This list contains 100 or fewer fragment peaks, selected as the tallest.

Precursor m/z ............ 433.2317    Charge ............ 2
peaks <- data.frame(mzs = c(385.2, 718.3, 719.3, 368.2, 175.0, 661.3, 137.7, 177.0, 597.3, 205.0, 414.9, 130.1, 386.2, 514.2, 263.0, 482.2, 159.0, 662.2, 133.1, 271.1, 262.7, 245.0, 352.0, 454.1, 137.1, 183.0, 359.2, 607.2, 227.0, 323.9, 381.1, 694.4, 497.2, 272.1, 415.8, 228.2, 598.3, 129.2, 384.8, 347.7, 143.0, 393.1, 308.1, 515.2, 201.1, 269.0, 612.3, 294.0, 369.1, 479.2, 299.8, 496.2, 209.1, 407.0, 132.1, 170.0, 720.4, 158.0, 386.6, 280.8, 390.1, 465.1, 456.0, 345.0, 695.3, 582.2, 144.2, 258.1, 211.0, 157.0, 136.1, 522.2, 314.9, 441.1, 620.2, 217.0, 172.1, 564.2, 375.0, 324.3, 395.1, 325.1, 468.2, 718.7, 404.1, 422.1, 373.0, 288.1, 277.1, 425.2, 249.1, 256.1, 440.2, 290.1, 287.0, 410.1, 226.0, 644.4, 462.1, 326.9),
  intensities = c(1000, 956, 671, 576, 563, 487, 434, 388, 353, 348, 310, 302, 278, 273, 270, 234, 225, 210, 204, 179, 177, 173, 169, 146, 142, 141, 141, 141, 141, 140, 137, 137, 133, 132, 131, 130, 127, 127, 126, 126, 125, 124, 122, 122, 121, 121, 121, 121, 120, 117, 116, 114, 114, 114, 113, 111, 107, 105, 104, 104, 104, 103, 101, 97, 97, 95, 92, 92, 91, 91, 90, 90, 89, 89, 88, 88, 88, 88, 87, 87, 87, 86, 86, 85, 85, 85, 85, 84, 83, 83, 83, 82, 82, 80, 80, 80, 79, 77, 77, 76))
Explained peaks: {"y1": 175.0, "y2": 288.1, "y3": 385.2, "y4": 514.2, "y5": 661.3, "y6": 718.3, "b2": 205.0, "b3": 352.0, "y1-H2O": 157.0, "y1-NH3": 158.0, "y2-NH3": 271.1, "y3-NH3": 368.2, "y5-NH3": 644.4, "a2": 177.0, "y3-NH3 isotope": 369.1, "y3 isotope": 386.2, "y4 isotope": 515.2, "y5 isotope": 662.2}
First choice: FGFEPIR (confident)
Theoretical neutral mass: 864.4494 Da
Cleavages seen: 6 of 6
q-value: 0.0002
Protein: Flavin reductase-like, FMN-binding (Tery_0770, Q117X8)
Location: 372-378
Residues the ladder does not order: none

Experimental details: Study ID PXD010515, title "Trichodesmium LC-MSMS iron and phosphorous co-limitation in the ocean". Sample from Trichodesmium erythraeum IMS101. Recorded for this sample: strain: IMS101. The peptides come from proteins digested with trypsin. Measurements were performed with Orbitrap Fusion as the instrument. Fragment tolerance: 0.5 m/z.